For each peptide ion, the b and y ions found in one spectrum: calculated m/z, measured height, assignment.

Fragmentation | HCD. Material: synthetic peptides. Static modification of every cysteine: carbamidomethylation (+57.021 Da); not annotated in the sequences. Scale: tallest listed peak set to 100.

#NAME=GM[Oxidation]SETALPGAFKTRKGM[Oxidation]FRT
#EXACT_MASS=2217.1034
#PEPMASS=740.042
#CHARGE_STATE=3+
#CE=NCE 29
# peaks
  120.066 <2> <y1>
  205.064 <24> <b2>
  292.096 <8> <b3>
  421.139 <3> <b4>
  522.186 <2> <b5>
  593.224 <3> <b6>
  644.353 <2> <y10++>
  708.382 <5> <y12++>
  755.387 <2> <y6>
  756.909 <100> <y13++>
  813.451 <26> <y14++>
  848.969 <30> <y15++>
  899.493 <40> <y16++>
  964.015 <14> <y17++>
  1007.531 <42> <y18++>

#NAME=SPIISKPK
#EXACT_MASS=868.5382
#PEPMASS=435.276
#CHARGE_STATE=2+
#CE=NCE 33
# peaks
  147.113 <37> <y1>
  185.092 <44> <b2>
  244.166 <100> <y2>
  298.176 <28> <b3>
  372.261 <12> <y3>
  391.760 <24> <y7++>
  411.260 <7> <b4>
  459.293 <35> <y4>
  572.377 <84> <y5>
  685.461 <43> <y6>

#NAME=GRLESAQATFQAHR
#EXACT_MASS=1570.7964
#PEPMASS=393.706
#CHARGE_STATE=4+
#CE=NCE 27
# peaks
  175.119 <47> <y1>
  214.130 <18> <b2>
  256.140 <9> <y4++>
  272.148 <11> <b5++>
  307.666 <10> <b6++>
  312.178 <34> <y2>
  327.214 <19> <b3>
  329.675 <58> <y5++>
  380.198 <53> <y6++>
  383.215 <92> <y3>
  407.214 <13> <b8++>
  415.717 <73> <y7++>
  456.257 <58> <b4>
  479.746 <11> <y8++>
  511.274 <92> <y4>
  543.289 <100> <b5>
  614.326 <70> <b6>
  658.342 <69> <y5>
  742.384 <16> <b7>
  759.390 <35> <y6>
  830.427 <13> <y7>

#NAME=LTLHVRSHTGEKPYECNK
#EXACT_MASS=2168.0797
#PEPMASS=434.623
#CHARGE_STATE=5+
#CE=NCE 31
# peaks
  131.081 <3> <y2++>
  147.113 <21> <y1>
  215.139 <26> <b2>
  261.156 <8> <y2>
  405.676 <43> <y6++>
  421.186 <15> <y3>
  469.724 <5> <y7++>
  486.272 <4> <b13+++>
  535.919 <8> <y13+++>
  550.229 <19> <y4>
  562.756 <9> <y9++>
  568.942 <49> <y14+++>
  613.280 <14> <y10++>
  614.629 <100> <y15+++>
  652.323 <6> <y16+++>
  713.292 <20> <y5>
  810.345 <43> <y6>
  938.440 <3> <y7>

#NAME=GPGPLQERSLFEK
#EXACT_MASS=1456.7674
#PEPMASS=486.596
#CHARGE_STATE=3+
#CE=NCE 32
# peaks
  147.113 <13> <y1>
  155.081 <24> <b2>
  212.103 <7> <b3>
  276.155 <7> <y2>
  390.224 <1> <y6++>
  422.240 <1> <b5>
  423.224 <5> <y3>
  454.745 <2> <y7++>
  518.775 <7> <y8++>
  536.308 <1> <y4>
  575.317 <10> <y9++>
  623.340 <1> <y5>
  623.843 <32> <y10++>
  652.354 <100> <y11++>
  656.338 <1> <b12++>
  700.880 <2> <y12++>
  779.441 <2> <y6>
  908.484 <5> <y7>
  1036.542 <6> <y8>
  1149.626 <3> <y9>

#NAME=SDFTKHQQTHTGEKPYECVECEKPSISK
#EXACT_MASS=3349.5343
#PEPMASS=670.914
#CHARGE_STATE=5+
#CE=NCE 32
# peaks
  147.113 <35> <y1>
  203.066 <27> <b2>
  234.145 <45> <y2>
  266.160 <15> <y5++>
  330.208 <4> <y6++>
  347.229 <7> <y3>
  350.135 <15> <b3>
  434.261 <10> <y4>
  446.213 <1> <y11+++>
  451.182 <12> <b4>
  474.745 <11> <y8++>
  486.730 <3> <b8++>
  531.314 <100> <y5>
  537.254 <3> <b9++>
  539.266 <7> <y9++>
  574.945 <5> <b15+++>
  575.932 <25> <y14+++>
  579.277 <6> <b5>
  588.800 <6> <y10++>
  605.784 <16> <b10++>
  618.631 <3> <y15+++>
  629.299 <7> <b16+++>
  656.307 <7> <b11++>
  659.409 <13> <y6>
  668.815 <15> <y11++>
  672.313 <11> <b17+++>
  680.652 <4> <y17+++>
  684.818 <3> <b12++>
  714.334 <11> <y18+++>
  716.336 <6> <b6>
  725.657 <12> <b18+++>
  733.337 <17> <y12++>
  749.339 <22> <b13++>
  758.680 <6> <b19+++>
  760.021 <7> <y19+++>
  793.703 <4> <y20+++>
  801.694 <10> <b20+++>
  813.387 <14> <b14++>
  814.868 <10> <y13++>
  836.390 <3> <y21+++>
  844.395 <7> <b7>
  863.395 <19> <y14++>
  948.482 <14> <y8>
  972.453 <5> <b8>
  1077.525 <13> <y9>
  1088.508 <4> <y27+++>
  1176.593 <4> <y10>
  1202.037 <4> <b20++>

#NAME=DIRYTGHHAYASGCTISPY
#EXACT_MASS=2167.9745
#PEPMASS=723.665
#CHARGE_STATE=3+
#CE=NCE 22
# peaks
  182.081 <2> <y1>
  229.118 <1> <b2>
  279.134 <100> <y2>
  366.166 <33> <y3>
  479.250 <1> <y4>
  490.738 <1> <b8++>
  526.257 <1> <b9++>
  580.298 <1> <y5>
  607.789 <1> <b10++>
  643.307 <2> <b11++>
  686.823 <1> <b12++>
  706.352 <1> <b6>
  715.334 <1> <b13++>
  795.349 <5> <b14++>
  843.411 <1> <b7>
  845.873 <15> <b15++>
  902.415 <41> <b16++>
  945.931 <93> <b17++>
  980.470 <1> <b8>
  1051.507 <1> <b9>
  1214.570 <1> <b10>

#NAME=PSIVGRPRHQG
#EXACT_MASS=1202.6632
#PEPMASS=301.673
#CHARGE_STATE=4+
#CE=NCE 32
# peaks
  185.092 <10> <b2>
  204.098 <8> <y2>
  298.176 <5> <b3>
  341.157 <13> <y3>
  404.220 <23> <y7++>
  453.754 <100> <y8++>
  510.297 <8> <y9++>
  594.311 <34> <y5>

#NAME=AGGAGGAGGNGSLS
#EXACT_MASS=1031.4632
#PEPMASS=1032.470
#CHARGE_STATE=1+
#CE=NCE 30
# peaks
  186.087 <21> <b3>
  314.146 <40> <b5>
  371.167 <100> <b6>
  442.204 <68> <b7>
  499.226 <36> <b8>
  534.252 <24> <y6>
  556.247 <51> <b9>
  591.273 <73> <y7>
  662.310 <43> <y8>
  670.290 <65> <b10>
  719.332 <33> <y9>
  727.312 <43> <b11>
  776.353 <50> <y10>
  814.344 <34> <b12>
  904.412 <25> <y12>
  927.428 <40> <b13>

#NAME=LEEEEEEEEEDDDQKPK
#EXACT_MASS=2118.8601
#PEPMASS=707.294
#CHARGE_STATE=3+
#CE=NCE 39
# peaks
  147.113 <22> <y1>
  243.134 <65> <b2>
  244.166 <100> <y2>
  372.177 <15> <b3>
  372.261 <31> <y3>
  500.319 <25> <y4>
  501.219 <6> <b4>
  615.346 <17> <y5>
  730.373 <17> <y6>
  759.304 <5> <b6>
  845.400 <27> <y7>
  974.443 <22> <y8>
  1103.485 <17> <y9>
  1232.528 <15> <y10>
  1361.570 <6> <y11>

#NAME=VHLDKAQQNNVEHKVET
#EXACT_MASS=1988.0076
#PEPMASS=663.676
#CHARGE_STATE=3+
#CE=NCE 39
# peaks
  120.066 <10> <y1>
  237.135 <100> <b2>
  350.219 <17> <b3>
  396.722 <1> <b7++>
  465.246 <10> <b4>
  476.271 <20> <y4>
  478.246 <2> <y8++>
  517.773 <1> <b9++>
  574.794 <3> <b10++>
  593.341 <7> <b5>
  613.330 <8> <y5>
  663.326 <5> <y11++>
  664.378 <2> <b6>
  742.373 <4> <y6>
  792.436 <2> <b7>
  821.426 <4> <b14++>
  841.441 <2> <y7>
  955.484 <2> <y8>
  1148.581 <2> <b10>

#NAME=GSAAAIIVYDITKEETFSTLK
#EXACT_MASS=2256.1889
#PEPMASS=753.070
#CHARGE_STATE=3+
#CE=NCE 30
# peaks
  145.061 <5> <b2>
  147.113 <7> <y1>
  216.098 <15> <b3>
  260.197 <4> <y2>
  287.135 <24> <b4>
  358.172 <33> <b5>
  361.245 <4> <y3>
  448.277 <6> <y4>
  471.256 <15> <b6>
  541.790 <3> <y9++>
  584.340 <4> <b7>
  592.314 <3> <y10++>
  595.345 <4> <y5>
  648.856 <5> <y11++>
  696.393 <6> <y6>
  706.369 <11> <y12++>
  787.901 <35> <y13++>
  825.435 <5> <y7>
  837.435 <52> <y14++>
  893.977 <100> <y15++>
  950.519 <64> <y16++>
  954.478 <13> <y8>
  986.038 <52> <y17++>
  1021.556 <20> <y18++>
  1057.075 <10> <y19++>
  1082.573 <7> <y9>
  1183.620 <12> <y10>
  1296.705 <5> <y11>
  1411.731 <7> <y12>
  1574.795 <9> <y13>
  1673.863 <3> <y14>

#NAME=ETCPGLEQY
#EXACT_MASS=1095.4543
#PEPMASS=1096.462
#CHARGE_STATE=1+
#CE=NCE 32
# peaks
  182.081 <11> <y1>
  231.098 <2> <b2>
  310.140 <14> <y2>
  391.128 <11> <b3>
  439.182 <4> <y3>
  545.202 <6> <b5>
  552.266 <2> <y4>
  609.288 <5> <y5>
  658.286 <8> <b6>
  706.341 <100> <y6>
  787.329 <5> <b7>
  866.371 <7> <y7>